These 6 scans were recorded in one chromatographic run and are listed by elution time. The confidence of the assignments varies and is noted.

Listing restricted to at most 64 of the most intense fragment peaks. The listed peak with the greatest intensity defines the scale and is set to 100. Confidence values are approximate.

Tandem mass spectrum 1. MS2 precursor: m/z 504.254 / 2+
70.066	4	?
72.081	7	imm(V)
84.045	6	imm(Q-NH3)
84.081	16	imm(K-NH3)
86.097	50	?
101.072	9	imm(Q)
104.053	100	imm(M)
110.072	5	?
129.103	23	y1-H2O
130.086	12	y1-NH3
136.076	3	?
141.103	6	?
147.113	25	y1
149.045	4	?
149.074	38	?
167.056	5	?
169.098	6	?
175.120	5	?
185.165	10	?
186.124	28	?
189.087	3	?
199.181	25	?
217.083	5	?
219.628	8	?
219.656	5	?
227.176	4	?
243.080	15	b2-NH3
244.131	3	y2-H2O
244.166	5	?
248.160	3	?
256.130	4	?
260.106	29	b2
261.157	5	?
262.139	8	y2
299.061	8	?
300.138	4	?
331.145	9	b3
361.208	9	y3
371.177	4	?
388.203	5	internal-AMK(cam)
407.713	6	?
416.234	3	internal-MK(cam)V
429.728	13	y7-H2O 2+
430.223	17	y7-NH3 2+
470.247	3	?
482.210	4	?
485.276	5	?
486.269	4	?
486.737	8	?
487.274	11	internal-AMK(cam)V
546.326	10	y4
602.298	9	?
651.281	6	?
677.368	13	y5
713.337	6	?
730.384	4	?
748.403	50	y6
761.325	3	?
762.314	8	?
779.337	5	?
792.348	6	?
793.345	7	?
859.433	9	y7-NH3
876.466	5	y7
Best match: MQAMK(cam)VDK
Probability: 75%

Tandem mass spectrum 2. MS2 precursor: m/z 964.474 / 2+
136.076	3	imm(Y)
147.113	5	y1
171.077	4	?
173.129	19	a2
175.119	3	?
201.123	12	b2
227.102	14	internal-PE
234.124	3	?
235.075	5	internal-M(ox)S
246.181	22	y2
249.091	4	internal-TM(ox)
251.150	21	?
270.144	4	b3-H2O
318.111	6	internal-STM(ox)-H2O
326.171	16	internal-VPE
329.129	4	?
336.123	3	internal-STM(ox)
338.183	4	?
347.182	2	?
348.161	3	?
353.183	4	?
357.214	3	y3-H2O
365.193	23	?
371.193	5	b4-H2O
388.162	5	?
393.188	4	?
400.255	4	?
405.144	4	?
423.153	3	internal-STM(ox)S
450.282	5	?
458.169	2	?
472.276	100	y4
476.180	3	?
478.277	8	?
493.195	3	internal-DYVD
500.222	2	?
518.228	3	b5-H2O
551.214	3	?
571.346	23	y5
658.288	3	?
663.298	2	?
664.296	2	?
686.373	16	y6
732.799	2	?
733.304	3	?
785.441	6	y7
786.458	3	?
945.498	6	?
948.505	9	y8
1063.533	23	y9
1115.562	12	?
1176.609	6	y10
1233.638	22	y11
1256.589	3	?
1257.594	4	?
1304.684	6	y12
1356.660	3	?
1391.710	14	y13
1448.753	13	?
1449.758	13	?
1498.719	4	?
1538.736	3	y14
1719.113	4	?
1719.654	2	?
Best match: SISTM(ox)SAGIDYVDVPEVK via the M+1 peak
Probability: 99%

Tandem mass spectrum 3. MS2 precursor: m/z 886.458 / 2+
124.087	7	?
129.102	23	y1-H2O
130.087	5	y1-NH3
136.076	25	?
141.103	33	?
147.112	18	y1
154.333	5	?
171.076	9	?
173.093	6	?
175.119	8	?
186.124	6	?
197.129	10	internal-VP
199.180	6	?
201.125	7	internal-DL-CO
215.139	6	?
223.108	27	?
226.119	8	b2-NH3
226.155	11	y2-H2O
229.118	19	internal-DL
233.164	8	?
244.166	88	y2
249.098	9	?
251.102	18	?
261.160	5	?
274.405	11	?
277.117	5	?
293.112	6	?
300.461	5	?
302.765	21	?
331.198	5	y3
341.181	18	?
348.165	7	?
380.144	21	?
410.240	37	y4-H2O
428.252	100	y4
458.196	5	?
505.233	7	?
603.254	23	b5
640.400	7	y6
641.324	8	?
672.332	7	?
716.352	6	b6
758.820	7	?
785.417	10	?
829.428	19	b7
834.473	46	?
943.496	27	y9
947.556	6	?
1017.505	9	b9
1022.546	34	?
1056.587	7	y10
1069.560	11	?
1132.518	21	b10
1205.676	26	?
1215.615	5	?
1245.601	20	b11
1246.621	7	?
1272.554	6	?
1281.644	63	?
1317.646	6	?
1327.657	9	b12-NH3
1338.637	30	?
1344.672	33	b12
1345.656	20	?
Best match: K(cam)GMNDLLGMDLVPSPK
Probability: 70%

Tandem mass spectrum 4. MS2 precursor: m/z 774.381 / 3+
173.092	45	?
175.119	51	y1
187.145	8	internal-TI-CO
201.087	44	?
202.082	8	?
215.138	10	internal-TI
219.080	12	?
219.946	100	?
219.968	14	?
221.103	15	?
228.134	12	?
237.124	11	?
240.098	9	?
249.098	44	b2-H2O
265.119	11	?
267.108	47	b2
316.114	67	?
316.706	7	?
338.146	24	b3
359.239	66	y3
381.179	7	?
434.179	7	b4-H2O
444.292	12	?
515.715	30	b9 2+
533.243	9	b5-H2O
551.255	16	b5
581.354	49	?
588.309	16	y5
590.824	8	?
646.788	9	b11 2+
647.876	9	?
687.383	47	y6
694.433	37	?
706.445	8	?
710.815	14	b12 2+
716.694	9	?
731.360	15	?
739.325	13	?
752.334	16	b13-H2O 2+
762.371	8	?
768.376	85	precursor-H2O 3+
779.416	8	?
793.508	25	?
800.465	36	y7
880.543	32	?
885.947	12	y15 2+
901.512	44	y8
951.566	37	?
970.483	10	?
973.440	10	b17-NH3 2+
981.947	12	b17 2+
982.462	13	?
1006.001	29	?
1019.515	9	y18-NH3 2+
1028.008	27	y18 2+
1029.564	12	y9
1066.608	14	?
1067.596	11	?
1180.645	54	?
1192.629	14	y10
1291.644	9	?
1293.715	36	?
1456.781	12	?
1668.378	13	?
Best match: EHANVIQEAVYQTIVNDAIR and a potassium ion in place of a proton (+37.956 Da), position not fixed by the fragments
Probability: 90%

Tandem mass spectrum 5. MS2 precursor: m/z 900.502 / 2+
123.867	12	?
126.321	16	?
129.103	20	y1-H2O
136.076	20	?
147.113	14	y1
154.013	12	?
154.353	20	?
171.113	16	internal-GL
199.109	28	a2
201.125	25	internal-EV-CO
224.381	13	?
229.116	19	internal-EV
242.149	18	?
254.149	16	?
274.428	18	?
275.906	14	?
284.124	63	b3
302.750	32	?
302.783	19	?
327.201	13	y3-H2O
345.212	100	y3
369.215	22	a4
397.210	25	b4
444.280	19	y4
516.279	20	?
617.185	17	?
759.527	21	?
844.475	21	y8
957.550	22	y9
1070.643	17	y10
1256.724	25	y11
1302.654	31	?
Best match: PEGLFWLLLTGEVPTK
Probability: 99%

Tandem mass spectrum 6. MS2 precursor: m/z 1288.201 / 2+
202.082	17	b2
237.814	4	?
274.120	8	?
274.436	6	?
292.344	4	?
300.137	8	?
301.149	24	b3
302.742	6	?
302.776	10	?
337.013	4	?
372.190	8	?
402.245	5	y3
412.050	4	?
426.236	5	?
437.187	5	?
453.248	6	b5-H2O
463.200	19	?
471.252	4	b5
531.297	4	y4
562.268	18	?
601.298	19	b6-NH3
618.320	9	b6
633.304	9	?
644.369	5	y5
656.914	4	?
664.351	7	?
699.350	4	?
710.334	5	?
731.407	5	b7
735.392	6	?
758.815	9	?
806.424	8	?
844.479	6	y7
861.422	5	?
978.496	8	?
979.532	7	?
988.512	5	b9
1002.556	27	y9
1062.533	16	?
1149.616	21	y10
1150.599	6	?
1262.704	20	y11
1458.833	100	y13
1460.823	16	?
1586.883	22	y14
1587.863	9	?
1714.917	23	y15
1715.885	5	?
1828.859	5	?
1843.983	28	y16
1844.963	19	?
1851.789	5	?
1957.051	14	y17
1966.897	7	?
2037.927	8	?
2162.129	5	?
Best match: SNVLGFIEQQPVLFGTSILENIR via the M+1 peak
Probability: 99%

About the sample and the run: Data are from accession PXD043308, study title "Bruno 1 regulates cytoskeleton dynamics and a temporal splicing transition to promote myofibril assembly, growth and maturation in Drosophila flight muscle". Taxonomy: Drosophila melanogaster. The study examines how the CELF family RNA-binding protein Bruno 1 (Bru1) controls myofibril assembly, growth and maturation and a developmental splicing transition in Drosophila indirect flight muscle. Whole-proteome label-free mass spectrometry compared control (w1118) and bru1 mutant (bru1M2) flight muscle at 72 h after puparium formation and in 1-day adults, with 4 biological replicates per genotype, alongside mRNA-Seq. Sample conditions: material: flight muscle. Proteins were subjected to digestion with trypsin. Spectra were recorded on Q Exactive HF using HCD fragmentation.